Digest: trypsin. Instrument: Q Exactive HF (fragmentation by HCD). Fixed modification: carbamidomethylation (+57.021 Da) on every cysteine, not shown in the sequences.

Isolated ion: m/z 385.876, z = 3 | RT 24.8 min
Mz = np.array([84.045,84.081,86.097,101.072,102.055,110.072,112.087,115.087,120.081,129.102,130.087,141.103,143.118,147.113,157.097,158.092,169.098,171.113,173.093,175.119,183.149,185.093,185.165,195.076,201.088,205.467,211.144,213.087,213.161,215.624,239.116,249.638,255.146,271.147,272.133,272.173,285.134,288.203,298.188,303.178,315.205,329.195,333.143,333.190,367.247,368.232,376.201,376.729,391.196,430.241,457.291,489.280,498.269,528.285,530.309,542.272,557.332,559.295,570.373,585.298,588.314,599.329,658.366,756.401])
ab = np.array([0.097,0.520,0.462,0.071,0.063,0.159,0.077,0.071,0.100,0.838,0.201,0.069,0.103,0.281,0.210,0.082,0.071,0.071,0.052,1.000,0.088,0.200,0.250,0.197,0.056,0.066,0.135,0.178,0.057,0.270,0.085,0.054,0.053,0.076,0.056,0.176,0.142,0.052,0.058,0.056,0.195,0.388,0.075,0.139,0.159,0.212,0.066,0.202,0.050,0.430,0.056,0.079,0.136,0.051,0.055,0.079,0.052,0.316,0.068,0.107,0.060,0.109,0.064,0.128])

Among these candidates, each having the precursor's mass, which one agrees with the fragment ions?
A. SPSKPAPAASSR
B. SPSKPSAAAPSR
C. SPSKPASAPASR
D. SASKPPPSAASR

The answer is C. How many b and y ions does each candidate match? 5 for A, 5 for B, 7 for C and 3 for D.

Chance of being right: 99%
Labelled peaks:
  175.119 y1
  333.190 y3
  430.241 y4
  215.624 y4²⁺
  588.314 y6
  756.401 y8
  185.093 b2
  158.092 y1-NH3
  157.097 a2
  84.081 Imm-K-NH3
  112.087 Imm-R-NH3